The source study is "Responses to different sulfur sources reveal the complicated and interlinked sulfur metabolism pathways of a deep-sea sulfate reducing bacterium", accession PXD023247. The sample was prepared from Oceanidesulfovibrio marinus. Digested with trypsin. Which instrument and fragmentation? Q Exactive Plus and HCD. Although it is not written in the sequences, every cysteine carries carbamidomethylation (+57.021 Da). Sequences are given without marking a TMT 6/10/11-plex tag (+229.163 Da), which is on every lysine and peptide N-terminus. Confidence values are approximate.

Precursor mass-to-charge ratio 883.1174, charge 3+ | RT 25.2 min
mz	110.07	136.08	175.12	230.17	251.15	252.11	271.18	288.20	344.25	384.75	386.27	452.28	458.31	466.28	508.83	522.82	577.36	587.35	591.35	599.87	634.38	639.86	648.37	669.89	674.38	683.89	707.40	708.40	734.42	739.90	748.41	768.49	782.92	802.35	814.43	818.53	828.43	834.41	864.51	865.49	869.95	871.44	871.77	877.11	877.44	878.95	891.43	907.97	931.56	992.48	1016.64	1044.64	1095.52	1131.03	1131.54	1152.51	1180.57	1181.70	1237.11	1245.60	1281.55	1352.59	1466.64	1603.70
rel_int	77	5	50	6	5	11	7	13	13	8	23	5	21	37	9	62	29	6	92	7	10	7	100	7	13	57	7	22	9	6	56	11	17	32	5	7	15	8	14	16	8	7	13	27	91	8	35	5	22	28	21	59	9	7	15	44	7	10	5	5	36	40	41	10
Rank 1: RPSVVYLHNAECTGCSEAVLR
Confidence: 0.99
Modified residues: only the fixed ones | Formula: C109[13C]4H184N33[15N]O35S2 | Precursor error: +3.6 ppm | Share of listed intensity explained: 86% | Bonds covered: 17 of 20 | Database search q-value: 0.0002 | Neutral mass: 2646.330 Da | Order taken from the database: P2-V5
Peak identities:
110.07	imm(H)
136.08	imm(Y)
175.12	y1
230.17	tag ion
251.15	int. LH
252.11	int. HN
271.18	y2-NH3
288.20	y2
384.75	b5^2
386.27	b1
458.31	y4
466.28	b6^2
522.82	b7^2
587.35	y5
591.35	b8^2
639.86	b9-NH3^2
648.37	b9^2
674.38	y6
683.89	b10^2
739.90	b11-NH3^2
748.41	b11^2
768.49	b5
802.35	y14^2
828.43	b12^2
834.41	y7
869.95	b13-H2O^2
877.11	p-H2O^3
877.44	p-NH3^3
878.95	b13^2
891.43	y8
931.56	b6
992.48	y9
1016.64	a7
1044.64	b7
1095.52	b17^2
1131.03	b18^2
1131.54	y20^2
1152.51	y10
1180.57	b19^2
1181.70	b8
1237.11	b20^2
1281.55	y11
1352.59	y12
1466.64	y13
1603.70	y14